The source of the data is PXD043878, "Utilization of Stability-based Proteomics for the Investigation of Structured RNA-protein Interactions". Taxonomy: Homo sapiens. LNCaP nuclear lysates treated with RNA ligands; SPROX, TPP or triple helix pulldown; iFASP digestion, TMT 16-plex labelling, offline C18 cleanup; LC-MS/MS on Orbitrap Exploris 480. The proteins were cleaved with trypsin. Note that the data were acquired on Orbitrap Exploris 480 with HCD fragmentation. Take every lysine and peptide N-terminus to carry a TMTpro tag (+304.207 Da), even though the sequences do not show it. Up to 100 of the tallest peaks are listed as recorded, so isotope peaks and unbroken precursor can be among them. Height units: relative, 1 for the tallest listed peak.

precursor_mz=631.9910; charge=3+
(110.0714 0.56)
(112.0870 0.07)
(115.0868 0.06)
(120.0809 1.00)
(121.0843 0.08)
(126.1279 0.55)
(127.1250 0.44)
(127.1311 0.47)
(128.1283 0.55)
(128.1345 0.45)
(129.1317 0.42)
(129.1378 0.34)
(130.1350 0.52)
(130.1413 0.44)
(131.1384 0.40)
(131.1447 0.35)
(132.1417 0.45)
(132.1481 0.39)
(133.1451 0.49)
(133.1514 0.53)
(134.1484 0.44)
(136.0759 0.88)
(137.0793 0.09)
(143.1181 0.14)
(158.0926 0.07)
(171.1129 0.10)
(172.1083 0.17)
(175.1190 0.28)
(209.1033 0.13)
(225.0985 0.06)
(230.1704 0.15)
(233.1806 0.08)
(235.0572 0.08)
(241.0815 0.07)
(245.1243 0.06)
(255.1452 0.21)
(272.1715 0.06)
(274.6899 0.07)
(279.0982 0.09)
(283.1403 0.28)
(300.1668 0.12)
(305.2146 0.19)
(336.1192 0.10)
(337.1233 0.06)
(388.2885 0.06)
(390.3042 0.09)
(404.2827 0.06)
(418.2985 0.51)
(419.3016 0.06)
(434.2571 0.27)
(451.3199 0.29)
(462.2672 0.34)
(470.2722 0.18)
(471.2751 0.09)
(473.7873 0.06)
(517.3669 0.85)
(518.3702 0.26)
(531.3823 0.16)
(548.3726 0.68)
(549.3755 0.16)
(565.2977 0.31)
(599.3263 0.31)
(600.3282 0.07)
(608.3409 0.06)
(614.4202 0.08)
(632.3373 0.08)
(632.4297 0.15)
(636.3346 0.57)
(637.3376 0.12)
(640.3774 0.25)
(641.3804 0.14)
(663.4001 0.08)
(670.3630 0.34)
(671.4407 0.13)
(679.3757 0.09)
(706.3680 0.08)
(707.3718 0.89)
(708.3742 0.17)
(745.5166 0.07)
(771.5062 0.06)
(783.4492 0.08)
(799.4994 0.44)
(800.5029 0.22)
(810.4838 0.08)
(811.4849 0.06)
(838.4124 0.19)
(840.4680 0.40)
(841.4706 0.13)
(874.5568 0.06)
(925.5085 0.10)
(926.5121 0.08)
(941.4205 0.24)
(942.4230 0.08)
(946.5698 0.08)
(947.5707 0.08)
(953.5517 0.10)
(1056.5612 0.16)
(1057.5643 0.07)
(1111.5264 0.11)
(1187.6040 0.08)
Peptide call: EMAAMCLGLAHSLSR (confidence 99%)
PTMs: only the fixed ones
Calculated mass: 1892.9595 Da
Measured neutral mass: 1892.951 Da
Stretches of unproven order: S12-S14
Peaks accounted for:
H immonium 110.0714
R-17 immonium 112.0870
reporter ion 126.1279
reporter ion 127.1250
reporter ion 127.1311
reporter ion 128.1283
reporter ion 128.1345
reporter ion 129.1317
reporter ion 129.1378
reporter ion 130.1350
reporter ion 130.1413
reporter ion 131.1384
reporter ion 131.1447
reporter ion 132.1417
reporter ion 132.1481
reporter ion 133.1451
reporter ion 133.1514
reporter ion 134.1484
y1-17 158.0926
y1 175.1190
y2-17 245.1243
y5(2+) 300.1668
tag ion 305.2146
b1 434.2571
y4 462.2672
b2 565.2977
y5 599.3263
y5 13C 600.3282
a3 608.3409
b3 636.3346
b3 13C 637.3376
y6 670.3630
a4 679.3757
b4 707.3718
b4 13C 708.3742
y7 783.4492
b5 838.4124
y8 840.4680
y8 13C 841.4706
b6 941.4205
b6 13C 942.4230
y9 953.5517
y10 1056.5612
y10 13C 1057.5643
b8 1111.5264
y11 1187.6040